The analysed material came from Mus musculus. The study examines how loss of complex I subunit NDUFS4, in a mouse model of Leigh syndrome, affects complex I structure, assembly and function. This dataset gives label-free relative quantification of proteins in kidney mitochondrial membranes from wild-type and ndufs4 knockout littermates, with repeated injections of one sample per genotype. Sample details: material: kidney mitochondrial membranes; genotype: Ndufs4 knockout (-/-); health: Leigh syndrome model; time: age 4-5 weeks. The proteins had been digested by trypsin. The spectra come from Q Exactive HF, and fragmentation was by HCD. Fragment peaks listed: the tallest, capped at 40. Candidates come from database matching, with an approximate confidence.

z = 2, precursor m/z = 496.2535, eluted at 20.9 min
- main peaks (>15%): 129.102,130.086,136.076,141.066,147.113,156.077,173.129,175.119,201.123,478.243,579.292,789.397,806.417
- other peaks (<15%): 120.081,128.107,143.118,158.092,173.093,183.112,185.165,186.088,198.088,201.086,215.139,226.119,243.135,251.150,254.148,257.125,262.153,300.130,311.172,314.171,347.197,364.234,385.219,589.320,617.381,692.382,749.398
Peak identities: 158.092 is a3 | 175.119 is y1 | 186.088 is b3 | 300.130 is b5 | 478.243 is y4 | 579.292 is y5 | 692.382 is y6 | 749.398 is y7 | 789.397 is y8-NH3 | 806.417 is y8
Top hit: GGAGGITMATR - 99%
Modifications: none
Theoretical neutral mass: 990.4917 Da
Mass error: +0.8 ppm
Share of listed intensity explained: 29%
Bond coverage: 6 of 10
Source protein: Sulfide:quinone oxidoreductase, mitochondrial (Sqor, Q9R112)
Location: 51-61
Taxon: Mus musculus
Precursor neutral mass: 990.492 Da
Stretches of unproven order: G1-A3, M8-T10